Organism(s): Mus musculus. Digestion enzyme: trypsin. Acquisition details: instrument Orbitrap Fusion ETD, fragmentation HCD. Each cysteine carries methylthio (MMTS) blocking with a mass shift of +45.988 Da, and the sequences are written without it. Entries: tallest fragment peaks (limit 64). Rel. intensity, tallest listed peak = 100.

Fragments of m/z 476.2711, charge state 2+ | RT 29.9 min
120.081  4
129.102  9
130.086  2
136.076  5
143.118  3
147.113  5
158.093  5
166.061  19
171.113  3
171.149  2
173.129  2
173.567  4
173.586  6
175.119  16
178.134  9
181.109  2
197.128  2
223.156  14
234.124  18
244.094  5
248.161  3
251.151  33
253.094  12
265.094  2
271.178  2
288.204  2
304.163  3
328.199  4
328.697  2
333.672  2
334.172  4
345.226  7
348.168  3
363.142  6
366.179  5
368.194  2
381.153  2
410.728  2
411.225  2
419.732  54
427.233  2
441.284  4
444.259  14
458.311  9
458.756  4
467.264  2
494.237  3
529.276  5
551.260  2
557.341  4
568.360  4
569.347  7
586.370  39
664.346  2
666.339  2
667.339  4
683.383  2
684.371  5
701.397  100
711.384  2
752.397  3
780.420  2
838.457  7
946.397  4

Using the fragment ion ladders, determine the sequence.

At charge 2+, a precursor m/z of 476.2711 gives a neutral mass of 950.528 Da.

y series (read from the C-terminus; start 19.018, water plus a proton):
y1 175.119: +156.101 = R
y2 288.204: +113.085 = L/I
y3 345.226: +57.022 = G
y4 458.311: +113.085 = L/I
y5 586.370: +128.059 = Q
y6 701.397: +115.027 = D
y7 838.457: +137.060 = H
Step from the last y ion to MH+: 113.08 = L/I

b ladder from the N-terminus, baseline proton = 1.007:
b2 251.151: +250.144 = a gap consistent with H + L/I
b3 366.179: +115.028 = D
b4 494.237: +128.058 = Q
b6 664.346: +170.109 = a gap consistent with A + V, or G + L/I
From the last b ion up to MH+ less water: 269.18 = a gap consistent with L/I + R

LHDQLGLR is the matched peptide, and its calculated mass is 950.530 Da. The steps do not tell L from I, so the letters chosen there are not shown by the ladders.

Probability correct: 0.99
Ions assigned: int LG-CO at 143.118, y1-NH3 at 158.093, int LG at 171.113, y1 at 175.119, a2 at 223.156, int DQ at 244.094, b2 at 251.151, int HD at 253.094, y2-NH3 at 271.178, y2 at 288.204, b5++ at 304.163, y3-NH3 at 328.199, y3 at 345.226, b3-H2O at 348.168, b3 at 366.179, int HDQ at 381.153, y7-H2O++ at 410.728, y7++ at 419.732, y4-NH3 at 441.284, y4 at 458.311, precursor-H2O++ at 467.264, b4 at 494.237, y5-NH3 at 569.347, y5 at 586.370, b6 at 664.346, y6-H2O at 683.383, y6-NH3 at 684.371, y6 at 701.397, y7 at 838.457